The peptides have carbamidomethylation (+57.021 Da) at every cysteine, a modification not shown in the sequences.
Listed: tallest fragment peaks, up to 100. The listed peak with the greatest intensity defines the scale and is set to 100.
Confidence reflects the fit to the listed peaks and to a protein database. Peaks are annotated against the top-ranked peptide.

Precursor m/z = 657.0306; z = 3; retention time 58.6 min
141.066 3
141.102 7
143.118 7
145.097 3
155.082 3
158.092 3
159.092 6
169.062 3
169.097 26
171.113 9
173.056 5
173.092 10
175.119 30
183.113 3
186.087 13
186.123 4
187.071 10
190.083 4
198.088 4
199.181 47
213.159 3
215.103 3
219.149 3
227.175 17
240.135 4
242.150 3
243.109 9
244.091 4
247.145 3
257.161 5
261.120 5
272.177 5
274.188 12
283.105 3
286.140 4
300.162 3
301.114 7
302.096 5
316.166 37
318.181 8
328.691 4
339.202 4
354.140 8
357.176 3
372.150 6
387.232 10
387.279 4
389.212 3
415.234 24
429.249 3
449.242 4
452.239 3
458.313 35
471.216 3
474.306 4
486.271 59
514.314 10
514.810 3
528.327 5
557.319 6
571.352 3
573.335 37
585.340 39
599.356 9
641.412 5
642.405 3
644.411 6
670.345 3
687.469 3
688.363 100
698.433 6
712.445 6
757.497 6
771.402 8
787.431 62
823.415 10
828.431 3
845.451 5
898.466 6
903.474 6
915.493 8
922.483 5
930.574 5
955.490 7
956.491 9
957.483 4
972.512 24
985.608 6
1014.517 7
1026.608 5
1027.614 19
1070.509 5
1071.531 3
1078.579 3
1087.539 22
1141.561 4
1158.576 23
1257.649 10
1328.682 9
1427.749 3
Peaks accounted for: 688.36 (y6) | 787.43 (y7) | 486.27 (internal PAFVA) | 199.18 (a2) | 585.34 (internal PAFVAV) | 316.17 (internal PAF) | 573.34 (y5) | 458.31 (y4) | 175.12 (y1) | 169.10 (internal PA) | 415.23 (internal PAFV) | 972.51 (y9) | 1158.58 (y11) | 1087.54 (y10) | 227.18 (b2) | 186.09 (internal GQ) | 274.19 (y2) | 187.07 (internal AD) | 1257.65 (y12) | 1328.68 (y13) | 171.11 (internal VA) | 915.49 (y8) | 318.18 (internal AFV) | 301.11 (internal DGQ) | 141.10 (internal PA-CO) | 143.12 (internal VA-CO) | 955.49 (y9-NH3) | 898.47 (y8-NH3) | 372.15 (internal ADGQ) | 712.45 (b7) | 173.06 (internal DG) | 302.10 (internal DDA) | 1070.51 (y10-NH3) | 257.16 (y2-NH3) | 449.24 (y8-H2O++) | 286.14 (internal VAD) | 244.09 (internal ADG) | 219.15 (internal FV-CO) | 158.09 (y1-NH3) | 429.25 (internal LPAF) | 215.10 (internal VD) | 247.15 (internal FV) | 242.15 (internal AVA) | 1427.75 (y14) | 357.18 (internal AVAD) | 213.16 (internal LV)
ID: LLPAFVAVADGQVDDALVR
Estimated confidence: confident, 99%
Formula: C89H145N23O27; Precursor error: +1.0 ppm; Bonds covered: 14 of 18; Protein match: Multifunctional fusion protein (glyQS, Q0RP65); Position in protein: 603-621; Taxon: Frankia alni

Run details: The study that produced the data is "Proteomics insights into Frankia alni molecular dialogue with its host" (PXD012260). Taxonomy: Frankia alni ACN14a. Experimental condition: strain: ACN14a. Enzyme: trypsin. What were the spectra measured on? Q Exactive.